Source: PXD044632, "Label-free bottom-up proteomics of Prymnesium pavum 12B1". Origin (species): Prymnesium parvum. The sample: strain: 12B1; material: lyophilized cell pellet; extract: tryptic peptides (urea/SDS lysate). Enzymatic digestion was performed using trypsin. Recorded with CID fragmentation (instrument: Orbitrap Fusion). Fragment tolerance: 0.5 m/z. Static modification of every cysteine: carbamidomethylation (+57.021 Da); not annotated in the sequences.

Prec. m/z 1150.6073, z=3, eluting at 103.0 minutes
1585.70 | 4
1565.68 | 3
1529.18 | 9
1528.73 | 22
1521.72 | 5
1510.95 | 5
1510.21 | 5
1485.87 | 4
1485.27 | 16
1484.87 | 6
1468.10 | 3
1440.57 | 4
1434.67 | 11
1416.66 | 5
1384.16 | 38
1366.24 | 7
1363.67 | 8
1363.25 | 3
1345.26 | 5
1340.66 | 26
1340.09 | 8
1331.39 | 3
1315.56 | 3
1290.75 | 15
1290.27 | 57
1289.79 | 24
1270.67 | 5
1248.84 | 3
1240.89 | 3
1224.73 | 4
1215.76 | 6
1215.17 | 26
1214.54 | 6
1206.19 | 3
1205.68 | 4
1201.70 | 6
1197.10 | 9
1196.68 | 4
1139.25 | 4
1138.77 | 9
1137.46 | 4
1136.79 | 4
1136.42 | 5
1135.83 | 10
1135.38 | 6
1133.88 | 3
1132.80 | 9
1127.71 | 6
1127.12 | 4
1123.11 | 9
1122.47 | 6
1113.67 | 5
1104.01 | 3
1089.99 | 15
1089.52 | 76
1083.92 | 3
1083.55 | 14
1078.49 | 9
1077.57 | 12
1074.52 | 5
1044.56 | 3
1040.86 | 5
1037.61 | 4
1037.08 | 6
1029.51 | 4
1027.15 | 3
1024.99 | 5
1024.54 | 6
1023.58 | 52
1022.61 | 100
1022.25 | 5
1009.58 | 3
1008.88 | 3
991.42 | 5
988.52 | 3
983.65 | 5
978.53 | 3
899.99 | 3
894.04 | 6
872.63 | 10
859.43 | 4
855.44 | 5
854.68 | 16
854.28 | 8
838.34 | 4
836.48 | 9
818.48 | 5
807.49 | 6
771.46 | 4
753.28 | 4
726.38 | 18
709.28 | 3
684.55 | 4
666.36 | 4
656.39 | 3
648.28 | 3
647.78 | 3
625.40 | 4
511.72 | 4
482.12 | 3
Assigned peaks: y8 726.38, y9 854.68, y11 1022.61, y12 1135.83, y13 1248.84, y27++ 1340.66, y28++ 1384.16, y30++ 1484.87, y31++ 1528.73, y33+++ 1089.52, b7 684.55, b8 771.46, b9 872.63, b12 1113.67, y9-H2O 836.48, y33-H2O+++ 1083.55, b13-H2O 1196.68, y26++ or b26-H2O++ 1289.79, y29++ or y15 1434.67, y11 iso1 1023.58
Putative IDs:
1. ALPLSTTSTPSGTLLSTSHYSVLLPAQPATGGAPR [fairly high]
PTMs: none | Monoisotopic mass: 3448.8202 Da | Error: -5.8 ppm | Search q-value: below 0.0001 | Observed mass: 3448.800 Da